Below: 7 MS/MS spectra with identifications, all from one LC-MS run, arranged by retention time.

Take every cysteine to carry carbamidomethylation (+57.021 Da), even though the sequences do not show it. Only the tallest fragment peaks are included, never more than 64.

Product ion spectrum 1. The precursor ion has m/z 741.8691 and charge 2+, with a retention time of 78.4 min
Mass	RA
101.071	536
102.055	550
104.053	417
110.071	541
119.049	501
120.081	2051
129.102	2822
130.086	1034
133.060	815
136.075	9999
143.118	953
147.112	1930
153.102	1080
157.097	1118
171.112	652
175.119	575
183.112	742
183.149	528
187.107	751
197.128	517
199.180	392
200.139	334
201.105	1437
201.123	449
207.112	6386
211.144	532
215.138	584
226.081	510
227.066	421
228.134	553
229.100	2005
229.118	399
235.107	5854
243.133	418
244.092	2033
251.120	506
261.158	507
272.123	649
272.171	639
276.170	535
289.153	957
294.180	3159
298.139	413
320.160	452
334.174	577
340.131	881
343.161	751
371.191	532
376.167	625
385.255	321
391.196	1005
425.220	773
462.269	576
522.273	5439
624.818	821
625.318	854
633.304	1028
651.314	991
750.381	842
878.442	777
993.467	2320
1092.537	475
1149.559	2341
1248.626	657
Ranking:
#1 YAVGVDQVEPMFK, almost certain, 99%
Monoisotopic mass: 1481.7225 Da | Precursor mass error: +0.8 ppm | Intensity explained: 82% | Species: Brugia malayi
Peaks accounted for:
| m/z | ion |
|---|---|
| 147.112 | y1 +K |
| 294.180 | y2 +F |
| 425.220 | y3 +M |
| 522.273 | y4 +P |
| 651.314 | y5 +E |
| 750.381 | y6 +V |
| 878.442 | y7 +Q |
| 993.467 | y8 +D |
| 1092.537 | y9 +V |
| 1149.559 | y10 +G |
| 1248.626 | y11 +V |
| 624.818 | y11++ |
| 235.107 | b2 +YA |
| 334.174 | b3 +V |
| 391.196 | b4 +G |
| 129.102 | y1-H2O |
| 130.086 | y1-NH3 |
| 276.170 | y2-H2O |
| 633.304 | y5-H2O |
| 207.112 | a2 |
| 143.118 | int AV-CO |
| 157.097 | int VG |
| 171.112 | int AV |
| 200.139 | int QV-CO |
| 201.105 | int PM-CO |
| 201.123 | int VE-CO |
| 228.134 | int QV |
| 229.100 | int PM |
| 229.118 | int VE |
| 244.092 | int DQ |
| 272.123 | int GVD |
| 343.161 | int VDQ |
| 371.191 | int VGVD |
| 376.167 | int PMF |
| 101.071 | imm(Q) |
| 102.055 | imm(E) |
| 104.053 | imm(M) |
| 120.081 | imm(F) |
| 136.075 | imm(Y) |
| 625.318 | y11++ iso1 |

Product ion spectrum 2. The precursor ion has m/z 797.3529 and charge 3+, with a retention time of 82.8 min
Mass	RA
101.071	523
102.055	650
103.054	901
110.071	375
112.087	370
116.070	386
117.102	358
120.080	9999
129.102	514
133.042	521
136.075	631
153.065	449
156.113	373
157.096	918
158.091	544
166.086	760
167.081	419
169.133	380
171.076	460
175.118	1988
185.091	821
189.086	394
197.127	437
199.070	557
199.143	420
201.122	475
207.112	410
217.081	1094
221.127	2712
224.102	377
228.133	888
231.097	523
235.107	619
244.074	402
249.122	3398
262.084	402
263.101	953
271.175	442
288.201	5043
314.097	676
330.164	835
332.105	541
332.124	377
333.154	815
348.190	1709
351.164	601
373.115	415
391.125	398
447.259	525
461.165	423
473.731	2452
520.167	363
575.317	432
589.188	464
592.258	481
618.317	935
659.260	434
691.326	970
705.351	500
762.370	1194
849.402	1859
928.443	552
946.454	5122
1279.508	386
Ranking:
#1 FDSELVCTEESFPSGSGGTDLR, highly likely, 90%
Monoisotopic mass: 2389.0380 Da | Precursor mass error: -0.5 ppm | Intensity explained: 69% | Species: Brugia malayi
Peaks accounted for:
| m/z | ion |
|---|---|
| 175.118 | y1 +R |
| 288.201 | y2 +L |
| 618.317 | y6 |
| 705.351 | y7 +S |
| 762.370 | y8 +G |
| 849.402 | y9 +S |
| 946.454 | y10 +P |
| 473.731 | y10++ |
| 263.101 | b2 +FD |
| 592.258 | b5 +SEL |
| 691.326 | b6 +V |
| 158.091 | y1-NH3 |
| 271.175 | y2-NH3 |
| 928.443 | y10-H2O |
| 332.124 | b3-H2O |
| 461.165 | b4-H2O |
| 1279.508 | b11-H2O |
| 235.107 | a2 |
| 157.096 | int PS-CO |
| 167.081 | int PS-H2O |
| 185.091 | int PS |
| 189.086 | int SE-CO |
| 199.070 | int SE-H2O |
| 217.081 | int SE |
| 231.097 | int TE |
| 244.074 | int CT-H2O |
| 262.084 | int CT |
| 314.097 | int DSE-H2O |
| 330.164 | int SEL |
| 332.105 | int DSE |
| 373.115 | int CTE-H2O |
| 391.125 | int CTE |
| 520.167 | int CTEE |
| 102.055 | imm(E) |
| 112.087 | imm(R-NH3) |
| 120.080 | imm(F) |
| 133.042 | imm(C(cam)) |

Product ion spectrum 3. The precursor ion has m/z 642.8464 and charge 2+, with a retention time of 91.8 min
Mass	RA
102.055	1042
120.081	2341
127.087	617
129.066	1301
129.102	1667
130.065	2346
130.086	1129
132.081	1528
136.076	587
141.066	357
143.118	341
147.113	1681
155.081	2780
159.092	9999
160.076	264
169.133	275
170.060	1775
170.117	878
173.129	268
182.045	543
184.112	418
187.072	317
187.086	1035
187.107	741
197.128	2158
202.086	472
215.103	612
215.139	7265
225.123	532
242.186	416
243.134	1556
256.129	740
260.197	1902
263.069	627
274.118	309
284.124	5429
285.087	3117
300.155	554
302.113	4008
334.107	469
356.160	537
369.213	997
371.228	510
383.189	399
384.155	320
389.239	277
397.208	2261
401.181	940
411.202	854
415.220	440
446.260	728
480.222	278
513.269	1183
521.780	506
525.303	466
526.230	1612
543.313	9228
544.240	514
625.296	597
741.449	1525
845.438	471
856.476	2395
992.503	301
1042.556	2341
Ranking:
#1 EIWDVVPGELK, almost certain, 99%
Monoisotopic mass: 1283.6762 Da | Precursor mass error: +1.6 ppm | Intensity explained: 76% | Species: Brugia malayi
Peaks accounted for:
| m/z | ion |
|---|---|
| 147.113 | y1 +K |
| 260.197 | y2 +L |
| 389.239 | y3 +E |
| 446.260 | y4 +G |
| 543.313 | y5 +P |
| 741.449 | y7 +VV |
| 371.228 | y7++ |
| 856.476 | y8 +D |
| 1042.556 | y9 +W |
| 521.780 | y9++ |
| 243.134 | b2 +EI |
| 544.240 | b4 +WD |
| 129.102 | y1-H2O |
| 130.086 | y1-NH3 |
| 242.186 | y2-H2O |
| 525.303 | y5-H2O |
| 513.269 | y9-NH3++ |
| 225.123 | b2-H2O |
| 411.202 | b3-H2O |
| 526.230 | b4-H2O |
| 625.296 | b5-H2O |
| 102.055 | a1 |
| 215.139 | a2 |
| 127.087 | int PG-CO |
| 155.081 | int PG |
| 169.133 | int VP-CO |
| 187.072 | int GE |
| 187.107 | int DV-CO |
| 197.128 | int VP |
| 215.103 | int DV |
| 274.118 | int WD-CO |
| 284.124 | int PGE |
| 300.155 | int GEL |
| 302.113 | int WD |
| 383.189 | int VPGE |
| 397.208 | int PGEL |
| 401.181 | int WDV |
| 159.092 | imm(W) |

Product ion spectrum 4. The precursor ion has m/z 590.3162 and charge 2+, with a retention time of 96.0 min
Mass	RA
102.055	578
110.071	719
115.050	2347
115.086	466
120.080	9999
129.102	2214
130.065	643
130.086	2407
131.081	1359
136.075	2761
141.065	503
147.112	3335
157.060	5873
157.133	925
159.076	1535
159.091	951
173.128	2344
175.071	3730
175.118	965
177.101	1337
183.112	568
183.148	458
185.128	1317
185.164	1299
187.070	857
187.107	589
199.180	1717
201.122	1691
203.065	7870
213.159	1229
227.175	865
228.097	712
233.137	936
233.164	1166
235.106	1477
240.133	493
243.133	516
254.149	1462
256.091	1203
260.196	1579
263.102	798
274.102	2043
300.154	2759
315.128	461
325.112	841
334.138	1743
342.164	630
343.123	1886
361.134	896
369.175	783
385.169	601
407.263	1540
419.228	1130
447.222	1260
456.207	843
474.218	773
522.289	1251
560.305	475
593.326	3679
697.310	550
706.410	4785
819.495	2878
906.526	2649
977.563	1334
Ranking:
#1 SDASLIADFIK, almost certain, 99%
Monoisotopic mass: 1178.6183 Da | Precursor mass error: -0.4 ppm | Intensity explained: 72% | Species: Brugia malayi
Peaks accounted for:
| m/z | ion |
|---|---|
| 147.112 | y1 +K |
| 260.196 | y2 +I |
| 407.263 | y3 +F |
| 522.289 | y4 +D |
| 593.326 | y5 +A |
| 706.410 | y6 +I |
| 819.495 | y7 +L |
| 906.526 | y8 +S |
| 977.563 | y9 +A |
| 203.065 | b2 +SD |
| 274.102 | b3 +A |
| 361.134 | b4 +S |
| 474.218 | b5 +L |
| 129.102 | y1-H2O |
| 130.086 | y1-NH3 |
| 256.091 | b3-H2O |
| 343.123 | b4-H2O |
| 456.207 | b5-H2O |
| 175.071 | a2 |
| 131.081 | int AS-CO |
| 141.065 | int AS-H2O |
| 157.133 | int IA-CO |
| 159.076 | int AS |
| 173.128 | int SL-CO |
| 183.112 | int SL-H2O |
| 185.128 | int IA |
| 187.070 | int DA |
| 199.180 | int LI-CO |
| 201.122 | int SL |
| 227.175 | int LI |
| 235.106 | int DF-CO |
| 263.102 | int DF |
| 300.154 | int IAD |
| 334.138 | int ADF |
| 447.222 | int IADF |
| 120.080 | imm(F) |

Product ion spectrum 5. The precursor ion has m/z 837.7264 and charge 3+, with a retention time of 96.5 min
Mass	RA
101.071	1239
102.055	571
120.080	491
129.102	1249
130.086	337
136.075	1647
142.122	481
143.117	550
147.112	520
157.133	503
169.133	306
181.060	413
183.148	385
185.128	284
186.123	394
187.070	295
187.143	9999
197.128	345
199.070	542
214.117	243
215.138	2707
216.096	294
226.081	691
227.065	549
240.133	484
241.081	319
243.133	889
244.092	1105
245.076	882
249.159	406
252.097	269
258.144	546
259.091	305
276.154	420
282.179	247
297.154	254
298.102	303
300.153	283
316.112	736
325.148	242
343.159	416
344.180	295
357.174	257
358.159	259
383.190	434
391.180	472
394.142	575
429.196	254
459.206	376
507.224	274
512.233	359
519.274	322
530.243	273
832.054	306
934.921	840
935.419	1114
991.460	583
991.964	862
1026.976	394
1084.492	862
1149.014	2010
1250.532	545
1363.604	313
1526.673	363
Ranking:
#1 TLEDAIENVYIEETNEEKDEK, almost certain, 99%
Monoisotopic mass: 2510.1548 Da | Precursor mass error: +1.0 ppm | Intensity explained: 84% | Species: Brugia malayi
Peaks accounted for:
| m/z | ion |
|---|---|
| 147.112 | y1 +K |
| 276.154 | y2 +E |
| 391.180 | y3 +D |
| 519.274 | y4 +K |
| 1250.532 | y10 |
| 1363.604 | y11 +I |
| 1526.673 | y12 +Y |
| 934.921 | y15++ +ENV |
| 991.460 | y16++ +I |
| 1026.976 | y17++ +A |
| 1084.492 | y18++ +D |
| 1149.014 | y19++ +E |
| 215.138 | b2 +TL |
| 344.180 | b3 +E |
| 459.206 | b4 +D |
| 530.243 | b5 +A |
| 129.102 | y1-H2O |
| 130.086 | y1-NH3 |
| 258.144 | y2-H2O |
| 197.128 | b2-H2O |
| 512.233 | b5-H2O |
| 187.143 | a2 |
| 832.054 | p-NH3+++ |
| 157.133 | int AI-CO |
| 185.128 | int AI |
| 186.123 | int NV-CO |
| 187.070 | int DA |
| 214.117 | int NV |
| 216.096 | int TN |
| 226.081 | int EN-H2O |
| 227.065 | int ED-H2O |
| 241.081 | int EE-H2O |
| 243.133 | int LE |
| 244.092 | int EN |
| 245.076 | int ED |
| 259.091 | int EE |
| 298.102 | int EDA-H2O |
| 300.153 | int DAI |
| 316.112 | int EDA |
| 325.148 | int ENV-H2O |
| 343.159 | int ENV |
| 357.174 | int IEN |
| 358.159 | int LED |
| 429.196 | int LEDA |
| 102.055 | imm(E) |
| 136.075 | imm(Y) |
| 935.419 | y15++ iso1 |
| 991.964 | y16++ iso1 |

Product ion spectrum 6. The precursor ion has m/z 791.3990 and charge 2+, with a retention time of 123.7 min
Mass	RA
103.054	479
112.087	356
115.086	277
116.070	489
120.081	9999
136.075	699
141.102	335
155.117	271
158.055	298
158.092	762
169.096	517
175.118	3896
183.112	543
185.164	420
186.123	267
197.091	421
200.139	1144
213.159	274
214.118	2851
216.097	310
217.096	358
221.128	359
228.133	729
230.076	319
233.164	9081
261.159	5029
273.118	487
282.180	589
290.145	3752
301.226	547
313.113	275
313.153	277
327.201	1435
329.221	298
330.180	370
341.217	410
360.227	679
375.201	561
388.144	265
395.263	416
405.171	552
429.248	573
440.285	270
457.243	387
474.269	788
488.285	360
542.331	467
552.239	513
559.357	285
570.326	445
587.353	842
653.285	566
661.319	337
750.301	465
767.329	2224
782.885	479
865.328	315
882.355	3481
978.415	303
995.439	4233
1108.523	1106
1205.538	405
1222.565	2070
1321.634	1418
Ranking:
#1 FIVNLLDNTFDDR, almost certain, 99%
Monoisotopic mass: 1580.7835 Da | Precursor mass error: -0.0 ppm | Intensity explained: 87%
Peaks accounted for:
| m/z | ion |
|---|---|
| 175.118 | y1 +R |
| 290.145 | y2 +D |
| 405.171 | y3 +D |
| 552.239 | y4 +F |
| 653.285 | y5 +T |
| 767.329 | y6 +N |
| 882.355 | y7 +D |
| 995.439 | y8 +L |
| 1108.523 | y9 +L |
| 1222.565 | y10 +N |
| 1321.634 | y11 +V |
| 661.319 | y11++ |
| 261.159 | b2 +FI |
| 360.227 | b3 +V |
| 474.269 | b4 +N |
| 587.353 | b5 +L |
| 158.092 | y1-NH3 |
| 273.118 | y2-NH3 |
| 388.144 | y3-NH3 |
| 750.301 | y6-NH3 |
| 865.328 | y7-NH3 |
| 978.415 | y8-NH3 |
| 1205.538 | y10-NH3 |
| 457.243 | b4-NH3 |
| 570.326 | b5-NH3 |
| 233.164 | a2 |
| 559.357 | a5 |
| 782.885 | p-NH3++ |
| 185.164 | int IV-CO |
| 186.123 | int VN-CO |
| 200.139 | int NL-CO |
| 213.159 | int IV |
| 214.118 | int VN |
| 216.097 | int NT |
| 228.133 | int NL |
| 230.076 | int DN |
| 327.201 | int IVN |
| 341.217 | int NLL |
| 440.285 | int IVNL |
| 112.087 | imm(R-NH3) |
| 120.081 | imm(F) |

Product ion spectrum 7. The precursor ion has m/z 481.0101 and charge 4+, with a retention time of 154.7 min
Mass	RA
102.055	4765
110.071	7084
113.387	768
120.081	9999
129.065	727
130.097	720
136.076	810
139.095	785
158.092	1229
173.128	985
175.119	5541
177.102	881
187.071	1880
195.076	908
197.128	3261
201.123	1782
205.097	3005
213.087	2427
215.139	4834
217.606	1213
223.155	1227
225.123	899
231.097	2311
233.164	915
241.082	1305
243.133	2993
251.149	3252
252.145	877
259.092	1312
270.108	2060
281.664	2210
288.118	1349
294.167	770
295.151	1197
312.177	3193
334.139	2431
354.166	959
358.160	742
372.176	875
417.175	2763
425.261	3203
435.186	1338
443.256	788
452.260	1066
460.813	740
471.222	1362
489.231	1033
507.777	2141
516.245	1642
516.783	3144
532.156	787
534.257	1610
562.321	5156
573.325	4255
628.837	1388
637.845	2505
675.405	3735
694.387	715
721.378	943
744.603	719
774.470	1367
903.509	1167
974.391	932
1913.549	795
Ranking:
#1 FGETVLELEEVLHIHR, almost certain, 99%
Monoisotopic mass: 1920.0105 Da | Precursor mass error: +0.4 ppm | Intensity explained: 86% | Species: Brugia malayi
Peaks accounted for:
| m/z | ion |
|---|---|
| 175.119 | y1 +R |
| 312.177 | y2 +H |
| 425.261 | y3 +I |
| 562.321 | y4 +H |
| 281.664 | y4++ |
| 675.405 | y5 +L |
| 774.470 | y6 +V |
| 903.509 | y7 +E |
| 452.260 | y7++ |
| 516.783 | y8++ +E |
| 573.325 | y9++ +L |
| 637.845 | y10++ +E |
| 694.387 | y11++ +L |
| 205.097 | b2 +FG |
| 334.139 | b3 +E |
| 435.186 | b4 +T |
| 534.257 | b5 +V |
| 158.092 | y1-NH3 |
| 294.167 | y2-H2O |
| 295.151 | y2-NH3 |
| 443.256 | y7-H2O++ |
| 507.777 | y8-H2O++ |
| 628.837 | y10-H2O++ |
| 417.175 | b4-H2O |
| 516.245 | b5-H2O |
| 177.102 | a2 |
| 173.128 | int TV-CO |
| 187.071 | int GE |
| 201.123 | int TV |
| 213.087 | int ET-H2O |
| 215.139 | int LE-CO |
| 223.155 | int LH-CO |
| 225.123 | int LE-H2O |
| 231.097 | int ET |
| 241.082 | int EE-H2O |
| 243.133 | int LE |
| 251.149 | int LH |
| 259.092 | int EE |
| 270.108 | int GET-H2O |
| 288.118 | int GET |
| 354.166 | int ELE-H2O |
| 358.160 | int EEV |
| 372.176 | int ELE |
| 102.055 | imm(E) |
| 110.071 | imm(H) |
| 120.081 | imm(F) |

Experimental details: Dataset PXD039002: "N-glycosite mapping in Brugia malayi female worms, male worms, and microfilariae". The specimen is from Brugia malayi. The sample: material: microfilariae; time: microfilariae; treatment: PNGase F deglycosylation in 18O water; extract: total tryptic peptides (no enrichment). The enzyme used for digestion was trypsin. The spectra come from Q Exactive, and fragmentation was by HCD.